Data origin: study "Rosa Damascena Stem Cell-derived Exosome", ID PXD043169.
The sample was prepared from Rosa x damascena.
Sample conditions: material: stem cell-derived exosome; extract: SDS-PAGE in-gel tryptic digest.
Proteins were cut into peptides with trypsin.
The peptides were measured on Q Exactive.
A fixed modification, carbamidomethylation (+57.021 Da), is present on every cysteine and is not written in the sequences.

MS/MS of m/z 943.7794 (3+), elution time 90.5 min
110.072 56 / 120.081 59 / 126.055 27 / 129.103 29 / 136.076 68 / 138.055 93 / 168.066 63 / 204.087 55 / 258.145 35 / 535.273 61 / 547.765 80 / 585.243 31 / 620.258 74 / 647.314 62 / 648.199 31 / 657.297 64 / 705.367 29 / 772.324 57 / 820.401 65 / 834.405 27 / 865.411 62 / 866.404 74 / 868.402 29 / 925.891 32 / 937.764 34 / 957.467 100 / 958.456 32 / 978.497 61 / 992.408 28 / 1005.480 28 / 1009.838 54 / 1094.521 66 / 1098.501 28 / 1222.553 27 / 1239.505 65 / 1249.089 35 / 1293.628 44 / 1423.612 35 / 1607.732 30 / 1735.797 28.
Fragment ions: 535.273 -> y5+ | 705.367 -> y7+ | 820.401 -> y8+ | 957.467 -> y9+ | 1094.521 -> y10+ | 547.765 -> y10++ | 1293.628 -> y12+ | 647.314 -> y12++ | 1249.089 -> y24++ | 1239.505 -> b13+ | 1423.612 -> b15+ | 1607.732 -> b17+ | 1735.797 -> b18+ | 1005.480 -> b20++ | 1098.501 -> b22++ | 129.103 -> y1-H2O+ | 258.145 -> y2-H2O+ | 937.764 -> parent-H2O+++ | 110.072 -> immonium H
Rank 1: STSGPNTDSLADALAIAQHHDAVTGTEK plus a sodium ion in place of a proton (+21.982 Da), site not determined (tentative)
Neutral mass: 2828.316 Da